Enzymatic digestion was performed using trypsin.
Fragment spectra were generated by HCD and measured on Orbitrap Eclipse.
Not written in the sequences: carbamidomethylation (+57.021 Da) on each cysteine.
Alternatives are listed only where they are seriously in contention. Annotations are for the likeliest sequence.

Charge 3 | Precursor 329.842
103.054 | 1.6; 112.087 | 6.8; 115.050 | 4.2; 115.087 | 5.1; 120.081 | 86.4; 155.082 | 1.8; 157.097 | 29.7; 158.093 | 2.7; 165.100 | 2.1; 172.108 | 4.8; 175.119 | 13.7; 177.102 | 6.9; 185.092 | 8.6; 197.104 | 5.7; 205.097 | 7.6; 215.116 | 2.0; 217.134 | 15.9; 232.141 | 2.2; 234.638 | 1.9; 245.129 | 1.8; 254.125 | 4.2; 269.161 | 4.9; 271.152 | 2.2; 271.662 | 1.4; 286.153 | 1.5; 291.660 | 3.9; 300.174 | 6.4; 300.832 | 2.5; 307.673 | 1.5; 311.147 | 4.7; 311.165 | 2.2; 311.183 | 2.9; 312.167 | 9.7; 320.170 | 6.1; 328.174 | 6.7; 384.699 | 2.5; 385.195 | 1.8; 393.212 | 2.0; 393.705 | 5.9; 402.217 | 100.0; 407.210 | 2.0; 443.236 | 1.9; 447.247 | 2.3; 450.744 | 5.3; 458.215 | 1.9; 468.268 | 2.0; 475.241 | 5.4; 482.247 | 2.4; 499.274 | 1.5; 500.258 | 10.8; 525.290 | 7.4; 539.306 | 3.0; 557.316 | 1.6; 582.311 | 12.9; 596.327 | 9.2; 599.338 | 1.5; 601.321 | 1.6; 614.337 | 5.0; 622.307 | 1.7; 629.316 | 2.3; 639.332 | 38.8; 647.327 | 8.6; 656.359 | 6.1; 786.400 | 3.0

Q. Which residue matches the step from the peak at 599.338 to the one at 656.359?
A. A difference of 57.021 is observed; it matches glycine (G), residue mass 57.021.

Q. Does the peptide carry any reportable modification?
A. No, there is none to report.

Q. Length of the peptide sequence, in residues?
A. Peptide length = 10 residues.

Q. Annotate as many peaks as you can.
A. y1 +R (175.119) | y2 +G (232.141) | y3 2+ +P (165.100) | y5 2+ +GR (271.662) | y6 +G (599.338) | y6 2+ (300.174) | y7 +G (656.359) | y8 2+ +F (402.217) | y9 2+ +P (450.744) | y9 3+ (300.832) | b2 +SP (185.092) | y1-NH3 (158.093) | y2-NH3 (215.116) | y3-H2O (311.183) | y3-NH3 (312.167) | y4-NH3 (468.268) | y4-NH3 2+ (234.638) | y5-NH3 (525.290) | y6-NH3 (582.311) | y6-NH3 2+ (291.660) | y7-NH3 (639.332) | y7-NH3 2+ (320.170) | y8-NH3 (786.400) | y8-NH3 2+ (393.705) | a2 (157.097) | internal GG (115.050) | internal PG (155.082) | internal FG-CO (177.102) | internal FG (205.097) | internal PF-CO (217.134) | internal PF (245.129) | internal GGR (271.152) | internal GGGR (328.174) | Imm-R-NH3 (112.087) | Imm-F (120.081)

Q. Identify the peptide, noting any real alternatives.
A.
1. SPFGGGRPGR, probability 0.99